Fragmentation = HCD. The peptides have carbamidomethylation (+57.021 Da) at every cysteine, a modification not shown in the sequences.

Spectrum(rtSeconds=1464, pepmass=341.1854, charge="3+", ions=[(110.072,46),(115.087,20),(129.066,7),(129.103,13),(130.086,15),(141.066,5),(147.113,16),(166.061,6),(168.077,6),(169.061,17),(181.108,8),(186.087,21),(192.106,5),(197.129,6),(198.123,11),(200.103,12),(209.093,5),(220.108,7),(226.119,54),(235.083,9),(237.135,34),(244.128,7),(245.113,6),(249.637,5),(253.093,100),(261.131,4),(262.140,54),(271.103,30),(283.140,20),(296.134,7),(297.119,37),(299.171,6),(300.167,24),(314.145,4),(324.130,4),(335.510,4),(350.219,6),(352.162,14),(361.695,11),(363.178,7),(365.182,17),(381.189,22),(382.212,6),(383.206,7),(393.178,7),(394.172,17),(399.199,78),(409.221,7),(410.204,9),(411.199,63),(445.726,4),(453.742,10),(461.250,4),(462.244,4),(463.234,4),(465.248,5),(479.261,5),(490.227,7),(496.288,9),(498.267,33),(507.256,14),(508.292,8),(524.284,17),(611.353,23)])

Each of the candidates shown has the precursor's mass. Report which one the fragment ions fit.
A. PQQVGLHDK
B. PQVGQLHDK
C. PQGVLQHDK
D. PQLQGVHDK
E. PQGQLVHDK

It is E, PQGQLVHDK. b and y ions with a match: 5 for A, 6 for B, 7 for C, 8 for D and 11 for E.

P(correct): 99%
Peak annotations:
| m/z | ion |
|---|---|
| 147.113 | y1 |
| 262.140 | y2 |
| 399.199 | y3 |
| 200.103 | y3 2+ |
| 498.267 | y4 |
| 249.637 | y4 2+ |
| 611.353 | y5 |
| 226.119 | b2 |
| 283.140 | b3 |
| 411.199 | b4 |
| 524.284 | b5 |
| 129.103 | y1-H2O |
| 130.086 | y1-NH3 |
| 244.128 | y2-H2O |
| 245.113 | y2-NH3 |
| 381.189 | y3-H2O |
| 361.695 | y6-NH3 2+ |
| 453.742 | y8-H2O 2+ |
| 209.093 | b2-NH3 |
| 394.172 | b4-NH3 |
| 507.256 | b5-NH3 |
| 198.123 | a2 |
| 383.206 | a4 |
| 496.288 | a5 |
| 335.510 | parent-NH3 3+ |
| 186.087 | internal QG |
| 237.135 | internal VH |
| 253.093 | internal HD |
| 299.171 | internal GQL |
| 314.145 | internal QGQ |
| 350.219 | internal LVH |
| 352.162 | internal VHD |
| 465.248 | internal LVHD |
| 110.072 | immonium H |